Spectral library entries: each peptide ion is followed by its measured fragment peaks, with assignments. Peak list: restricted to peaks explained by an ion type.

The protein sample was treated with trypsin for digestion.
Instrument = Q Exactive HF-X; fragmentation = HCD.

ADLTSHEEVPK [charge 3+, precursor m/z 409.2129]
110.073 12 imm. H
129.104 54 y1-H2O
130.088 12 y1-NH3
147.115 26 y1
159.079 47 a2
187.074 43 b2
226.158 22 y2-H2O
244.169 100 y2
369.697 31 y6^2
401.211 30 b4
413.214 34 y7^2
463.738 46 y8^2
520.282 29 y9^2
577.794 19 y10^2
738.386 11 y6
825.420 16 y7
926.472 12 y8
Estimated confidence: 0.99

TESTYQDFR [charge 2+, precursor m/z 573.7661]
101.073 8 imm. Q
102.057 6 imm. E
136.078 14 imm. Y
171.079 3 internal ST-H2O
175.122 15 y1
189.089 4 internal ST
203.105 93 a2
217.086 4 internal ES
231.101 59 b2
300.122 7 b3-H2O
318.133 6 b3
322.192 54 y2
401.173 4 b4-H2O
437.220 11 y3
548.251 3 y4-NH3
565.274 20 y4
728.346 26 y5
829.393 23 y6
898.418 5 y7-H2O
916.427 100 y7
1045.475 5 y8
Estimated confidence: 0.99